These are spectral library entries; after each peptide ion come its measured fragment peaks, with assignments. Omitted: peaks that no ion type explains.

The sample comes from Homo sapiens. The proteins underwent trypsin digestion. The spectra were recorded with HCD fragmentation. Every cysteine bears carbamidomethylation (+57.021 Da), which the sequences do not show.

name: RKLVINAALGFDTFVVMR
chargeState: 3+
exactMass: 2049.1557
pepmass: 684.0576
mz_values: [120.08, 158.09, 175.12, 186.09, 228.13, 257.12, 306.16, 389.75, 398.26, 405.23, 425.27, 433.78, 497.36, 504.30, 610.44, 651.36, 724.48, 752.41, 767.52, 795.52, 838.56, 866.56, 867.43, 951.65, 979.64, 1014.51, 1036.66, 1071.53, 1184.61, 1255.65]
intensity_values: [20, 7, 12, 9, 8, 7, 8, 8, 13, 14, 11, 16, 9, 19, 11, 22, 8, 43, 8, 12, 16, 39, 38, 6, 7, 27, 11, 100, 30, 7]
assignment: ["immonium F", "y1-NH3", "y1", "internal NA", "internal IN", "internal NAA", "y2", "b7-NH3++", "b7++", "y3", "b8-NH3++", "b8++", "b4", "y4", "b5", "y5", "b6", "y6", "a7", "b7", "a8", "b8", "y7", "a9", "b9", "y8", "b10", "y9", "y10", "y11"]
Confidence: high, 99%

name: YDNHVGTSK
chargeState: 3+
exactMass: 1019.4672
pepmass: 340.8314
mz_values: [110.07, 129.10, 130.09, 136.08, 147.11, 216.14, 234.15, 237.14, 251.10, 252.11, 314.68, 335.19, 363.19, 367.14, 371.70, 374.21, 392.22, 420.21, 420.70, 429.21, 466.21, 473.28, 491.29, 502.21, 530.20, 628.34]
intensity_values: [13, 17, 10, 100, 11, 5, 12, 3, 3, 5, 15, 4, 7, 17, 10, 8, 24, 6, 17, 28, 6, 3, 19, 5, 3, 9]
assignment: ["immonium H", "y1-H2O", "y1-NH3", "immonium Y", "y1", "y2-H2O", "y2", "internal HV", "a2", "internal NH", "y6++", "y3", "y7-NH3++", "internal DNH", "y7++", "y4-H2O", "y4", "y8-H2O++", "y8-NH3++", "y8++", "internal DNHV", "y5-H2O", "y5", "a4", "b4", "y6"]
Confidence: high, 99%

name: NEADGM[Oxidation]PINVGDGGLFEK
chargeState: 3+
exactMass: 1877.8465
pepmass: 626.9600
mz_values: [120.08, 129.10, 216.10, 226.08, 244.09, 261.16, 315.13, 325.19, 391.13, 423.22, 616.20, 617.19, 634.22, 650.35, 765.39, 822.40, 921.47, 1035.51]
intensity_values: [17, 16, 26, 24, 53, 7, 8, 26, 7, 21, 17, 17, 32, 35, 24, 100, 17, 76]
assignment: ["immonium F", "y1-H2O", "a2", "b2-H2O", "b2", "internal LF", "b3", "internal PIN", "internal ADGM[Oxidation]", "y3", "b6-H2O", "b6-NH3", "b6", "y6", "y7", "y8", "y9", "y10"]
Confidence: high, 99%